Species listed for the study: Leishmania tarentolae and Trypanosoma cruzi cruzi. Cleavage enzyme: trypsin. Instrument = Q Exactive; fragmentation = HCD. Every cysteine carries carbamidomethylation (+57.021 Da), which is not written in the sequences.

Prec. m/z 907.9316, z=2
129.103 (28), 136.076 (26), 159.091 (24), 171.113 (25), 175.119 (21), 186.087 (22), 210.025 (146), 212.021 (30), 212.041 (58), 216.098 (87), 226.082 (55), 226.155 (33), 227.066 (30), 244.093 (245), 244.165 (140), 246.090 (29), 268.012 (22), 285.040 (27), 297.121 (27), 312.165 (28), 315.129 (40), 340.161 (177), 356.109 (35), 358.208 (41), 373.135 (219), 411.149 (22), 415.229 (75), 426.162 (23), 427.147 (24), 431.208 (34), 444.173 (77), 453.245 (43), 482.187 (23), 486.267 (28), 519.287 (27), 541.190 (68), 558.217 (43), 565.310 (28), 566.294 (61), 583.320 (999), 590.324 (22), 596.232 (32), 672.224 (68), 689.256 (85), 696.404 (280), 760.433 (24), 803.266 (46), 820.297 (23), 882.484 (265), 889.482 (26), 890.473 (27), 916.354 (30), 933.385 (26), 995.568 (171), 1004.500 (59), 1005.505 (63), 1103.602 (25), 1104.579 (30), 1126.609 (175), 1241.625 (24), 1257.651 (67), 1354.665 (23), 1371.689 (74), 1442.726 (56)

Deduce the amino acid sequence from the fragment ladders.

The 2+ precursor at m/z 907.9316 corresponds to a neutral mass of 1813.849 Da.

y series read C-terminus first; origin at water plus a proton (19.018):
y2 244.165: +225.147 = a gap (could be K + P, in either order)
y3 358.208: +114.043 = N
y4 415.229: +57.021 = G
y5 486.267: +71.038 = A
y6 583.320: +97.053 = P
y7 696.404: +113.084 = L/I
y8 882.484: +186.080 = W
y9 995.568: +113.084 = L/I
y10 1126.609: +131.041 = M
y11 1257.651: +131.042 = M
y12 1371.689: +114.038 = N
y13 1442.726: +71.037 = A
MH+ - last y ion: 372.13 = a stretch that the mass alone does not identify

b ladder, read from the N-terminal end, beginning with a proton (1.007):
b2 244.093: +243.086 = a gap (could be D + Q, or E + N, or G + W, in either order)
b3 373.135: +129.042 = E
b4 444.173: +71.038 = A
b5 558.217: +114.044 = N
b6 689.256: +131.039 = M
b7 820.297: +131.041 = M
b8 933.385: +113.088 = L/I

The steps fix <gap 243.086>EANMMLWLPAGN<gap 225.147>, where a mass stands for residues that they leave open. L is written for L/I.

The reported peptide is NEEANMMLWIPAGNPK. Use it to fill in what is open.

NE weighs 243.086, for the gap of 243.086.
PK weighs 225.148, for the gap of 225.147.
Peptide mass: 1813.849 Da (calculated).

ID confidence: 99%
Peak labels: y1-H2O at 129.103, immonium W at 159.091, internal-AN at 186.087, a2 at 216.098, b2-H2O at 226.082, y2-H2O at 226.155, b2-NH3 at 227.066, b2 at 244.093, y2 at 244.165, internal-NM at 246.090, internal-EAN-H2O at 297.121, internal-EAN at 315.129, internal-PAGN at 340.161, b3-NH3 at 356.109, y3 at 358.208, b3 at 373.135, y4 at 415.229, b4-H2O at 426.162, b4-NH3 at 427.147, internal-MLW at 431.208, b4 at 444.173, y5 at 486.267, b5-NH3 at 541.190, b5 at 558.217, y6-NH3 at 566.294, y6 at 583.320, b6-NH3 at 672.224, b6 at 689.256, y7 at 696.404, b7-NH3 at 803.266, b7 at 820.297, y8 at 882.484, b8-NH3 at 916.354, b8 at 933.385, y9 at 995.568, y10 at 1126.609, y11 at 1257.651, y12-NH3 at 1354.665, y12 at 1371.689, y13 at 1442.726